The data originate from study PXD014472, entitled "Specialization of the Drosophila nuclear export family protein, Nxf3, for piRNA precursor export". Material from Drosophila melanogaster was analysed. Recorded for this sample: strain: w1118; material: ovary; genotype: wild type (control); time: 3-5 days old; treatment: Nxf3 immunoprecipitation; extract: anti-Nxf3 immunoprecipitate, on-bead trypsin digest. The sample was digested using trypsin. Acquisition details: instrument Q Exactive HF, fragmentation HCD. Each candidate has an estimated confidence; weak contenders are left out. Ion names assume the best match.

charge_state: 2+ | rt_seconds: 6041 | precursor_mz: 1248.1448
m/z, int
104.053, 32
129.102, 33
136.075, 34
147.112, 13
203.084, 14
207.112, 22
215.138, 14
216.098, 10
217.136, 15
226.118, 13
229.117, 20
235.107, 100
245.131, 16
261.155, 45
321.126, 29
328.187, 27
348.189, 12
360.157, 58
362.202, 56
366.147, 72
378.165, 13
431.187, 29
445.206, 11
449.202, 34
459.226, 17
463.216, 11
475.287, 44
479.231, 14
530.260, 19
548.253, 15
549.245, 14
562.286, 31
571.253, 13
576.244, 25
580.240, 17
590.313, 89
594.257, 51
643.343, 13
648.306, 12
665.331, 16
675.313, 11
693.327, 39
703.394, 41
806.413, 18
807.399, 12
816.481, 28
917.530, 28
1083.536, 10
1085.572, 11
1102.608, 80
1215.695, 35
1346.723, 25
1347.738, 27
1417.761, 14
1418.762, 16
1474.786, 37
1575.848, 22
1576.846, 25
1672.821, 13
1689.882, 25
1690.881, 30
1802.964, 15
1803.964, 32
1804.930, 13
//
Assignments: 147.112 y1 +K, 261.155 y2 +N, 362.202 y3 +T, 475.287 y4 +L, 590.313 y5 +D, 703.394 y6 +I, 816.481 y7 +L, 917.530 y8 +T, 1102.608 y10 +GQ, 1215.695 y11 +I, 1346.723 y12 +M, 1417.761 y13 +A, 1474.786 y14 +G, 1575.848 y15 +T, 1689.882 y16 +N, 1802.964 y17 +L, 235.107 b2 +YA, 366.147 b3 +M, 479.231 b4 +L, 594.257 b5 +D, 693.327 b6 +V, 806.413 b7 +L, 129.102 y1-H2O, 1085.572 y10-NH3, 576.244 b5-H2O, 675.313 b6-H2O, 207.112 a2, 665.331 a6, 203.084 internal AM, 215.138 internal TL, 216.098 internal NT, 217.136 internal ML-CO, 229.117 internal LD, 245.131 internal ML, 328.187 internal LDV, 360.157 internal MLD, 459.226 internal MLDV, 104.053 M immonium, 136.075 Y immonium, 1347.738 y12 isotope, 1418.762 y13 isotope, 1576.846 y15 isotope, 1690.881 y16 isotope
Candidates:
  YAMLDVLNTGAMIGQTLIDLTNK, high, 99%
Chemical formula: C109H183N27O35S2
Monoisotopic mass: 2494.2811 Da
Explained intensity: 79%
Observed mass: 2494.275 Da